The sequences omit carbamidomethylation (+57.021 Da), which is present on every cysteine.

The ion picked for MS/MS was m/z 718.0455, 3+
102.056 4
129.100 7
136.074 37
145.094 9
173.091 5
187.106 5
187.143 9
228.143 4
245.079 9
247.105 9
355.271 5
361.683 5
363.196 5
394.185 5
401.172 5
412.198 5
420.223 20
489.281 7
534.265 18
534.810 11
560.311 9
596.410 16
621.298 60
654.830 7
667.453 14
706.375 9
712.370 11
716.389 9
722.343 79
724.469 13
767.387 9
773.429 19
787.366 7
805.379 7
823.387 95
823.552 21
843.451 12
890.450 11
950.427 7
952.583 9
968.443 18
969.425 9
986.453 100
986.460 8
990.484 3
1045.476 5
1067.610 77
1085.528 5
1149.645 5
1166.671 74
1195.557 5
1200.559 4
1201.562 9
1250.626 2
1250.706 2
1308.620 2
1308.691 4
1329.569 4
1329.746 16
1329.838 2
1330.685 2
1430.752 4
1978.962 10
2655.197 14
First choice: KLIQLAGVEDVYTTSNGSTR
How sure: 99%
Molecular formula: C92H154N26O33 | Bonds covered: 14 of 19 | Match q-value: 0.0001 | Measured neutral mass: 2151.115 Da
Peak labels: 102.056 is E immonium, 136.074 is Y immonium, 245.079 is ED internal, 355.271 is b3, 363.196 is y3, 412.198 is y8++, 420.223 is y4, 534.265 is y5, 596.410 is b5, 621.298 is y6, 667.453 is b6, 712.370 is prec-NH3+++, 722.343 is y7, 724.469 is b7, 805.379 is y8-H2O, 823.387 is y8, 823.552 is b8, 952.583 is b9, 968.443 is y9-H2O, 969.425 is y9-NH3, 986.453 is y9, 1067.610 is b10, 1085.528 is y10, 1149.645 is b11-NH3, 1166.671 is b11, 1200.559 is y11, 1329.569 is y12, 1329.746 is b12

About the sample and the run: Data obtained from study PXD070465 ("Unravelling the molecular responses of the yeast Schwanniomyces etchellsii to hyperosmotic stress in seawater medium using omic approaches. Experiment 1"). Sample details: organism: Schwanniomyces etchellsii; strain: CECT 11406; material: yeast cells. The proteins were cleaved with trypsin. The spectra were recorded on TripleTOF 6600+.